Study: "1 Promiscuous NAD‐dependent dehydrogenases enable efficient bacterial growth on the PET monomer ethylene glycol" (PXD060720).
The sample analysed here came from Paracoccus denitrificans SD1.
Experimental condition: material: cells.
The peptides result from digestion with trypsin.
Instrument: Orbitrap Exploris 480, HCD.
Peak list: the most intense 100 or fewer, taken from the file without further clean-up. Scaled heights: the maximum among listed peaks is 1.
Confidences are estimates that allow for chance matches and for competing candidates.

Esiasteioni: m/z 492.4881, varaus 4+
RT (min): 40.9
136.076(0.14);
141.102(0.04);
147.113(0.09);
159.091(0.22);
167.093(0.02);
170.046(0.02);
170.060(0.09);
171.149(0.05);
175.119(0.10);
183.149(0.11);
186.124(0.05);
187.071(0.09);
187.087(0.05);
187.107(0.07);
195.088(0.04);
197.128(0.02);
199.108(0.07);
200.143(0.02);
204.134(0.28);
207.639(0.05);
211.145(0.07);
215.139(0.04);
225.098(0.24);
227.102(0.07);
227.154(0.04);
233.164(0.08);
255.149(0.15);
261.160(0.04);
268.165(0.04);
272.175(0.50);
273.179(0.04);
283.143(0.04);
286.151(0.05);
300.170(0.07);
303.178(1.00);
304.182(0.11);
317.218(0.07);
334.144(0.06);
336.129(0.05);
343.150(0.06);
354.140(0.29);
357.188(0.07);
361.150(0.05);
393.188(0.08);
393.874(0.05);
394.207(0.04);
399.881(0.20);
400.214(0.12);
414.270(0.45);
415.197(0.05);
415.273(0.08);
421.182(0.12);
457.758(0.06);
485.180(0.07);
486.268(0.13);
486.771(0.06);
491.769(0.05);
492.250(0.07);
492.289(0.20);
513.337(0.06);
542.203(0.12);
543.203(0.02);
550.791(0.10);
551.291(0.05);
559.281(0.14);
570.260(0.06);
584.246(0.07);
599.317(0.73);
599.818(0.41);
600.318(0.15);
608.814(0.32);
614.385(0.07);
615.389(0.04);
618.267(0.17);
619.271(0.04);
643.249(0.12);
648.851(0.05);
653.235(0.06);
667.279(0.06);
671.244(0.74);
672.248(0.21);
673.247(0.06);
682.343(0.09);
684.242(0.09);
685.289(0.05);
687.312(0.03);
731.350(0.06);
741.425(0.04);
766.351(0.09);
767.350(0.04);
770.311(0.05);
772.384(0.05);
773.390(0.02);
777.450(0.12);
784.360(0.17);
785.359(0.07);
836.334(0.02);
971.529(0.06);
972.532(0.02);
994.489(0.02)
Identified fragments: 147.113 y1 +K, 204.134 y2 +G, 317.218 y3 +L, 414.270 y4 +P, 207.639 y4²⁺, 513.337 y5 +V, 614.385 y6 +T, 777.450 y7 +Y, 457.758 y8²⁺ +H, 971.529 y9 +G, 486.268 y9²⁺, 550.791 y10²⁺ +E, 599.317 y11²⁺ +P, 399.881 y11³⁺, 648.851 y12²⁺ +V, 225.098 b2 +SH, 354.140 b3 +E, 485.180 b4 +M, 542.203 b5 +G, 671.244 b6 +E, 336.129 b6²⁺, 770.311 b7 +V, 186.124 y2-H2O, 187.107 y2-NH3, 653.235 b6-H2O, 643.249 a6, 167.093 int GH-CO, 183.149 int PL-CO, 187.071 int GE, 195.088 int GH, 197.128 int VP, 199.108 int PE-CO, 211.145 int PL, 227.102 int PE, 268.165 int PLG, 421.182 int PEGH, 584.246 int PEGHY, 685.289 int PEGHYT, 136.076 immonium Y, 400.214 y11³⁺ 13C, 415.273 y4 13C, 486.771 y9²⁺ 13C, 543.203 b5 13C, 551.291 y10²⁺ 13C, 599.818 y11²⁺ 13C, 600.318 y11²⁺ 13C2, 615.389 y6 13C, 672.248 b6 13C, 673.247 b6 13C2, 972.532 y9 13C
Interpretation: SHEMGEVPEGHYTVPLGK, 0.99
Precursor error: -1.1 ppm; Intensity explained: 56%; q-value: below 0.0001; Measured neutral mass: 1965.923 Da